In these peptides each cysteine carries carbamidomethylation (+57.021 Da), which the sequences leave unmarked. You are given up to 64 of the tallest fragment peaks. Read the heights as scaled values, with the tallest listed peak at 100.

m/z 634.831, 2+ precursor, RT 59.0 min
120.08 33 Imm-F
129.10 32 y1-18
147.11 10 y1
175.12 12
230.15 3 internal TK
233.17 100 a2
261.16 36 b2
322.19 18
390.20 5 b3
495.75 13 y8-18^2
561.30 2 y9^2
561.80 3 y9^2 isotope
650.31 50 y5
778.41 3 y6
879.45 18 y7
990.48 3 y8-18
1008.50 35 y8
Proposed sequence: FIETKPENYK
Certainty: confident
Molecular formula: C59H89N13O18
Matched intensity: 92%
Bonds covered: 6 of 9
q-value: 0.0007
Source protein: Phosphonate transport system-binding protein (ptxB, Q88PM6)
Position in protein: 262-271
Taxon: Pseudomonas putida
Observed mass: 1267.647 Da

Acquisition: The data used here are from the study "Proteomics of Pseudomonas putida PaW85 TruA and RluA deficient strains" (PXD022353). Organism(s): Pseudomonas putida KT2440. Conditions of this sample: strain: PaW85 (KT2440 isogenic); material: whole cells; genotype: wild type; medium: M9 glucose + casamino acids; time: mid-log phase. The enzyme used for digestion was trypsin. Analysis was carried out on LTQ Orbitrap XL.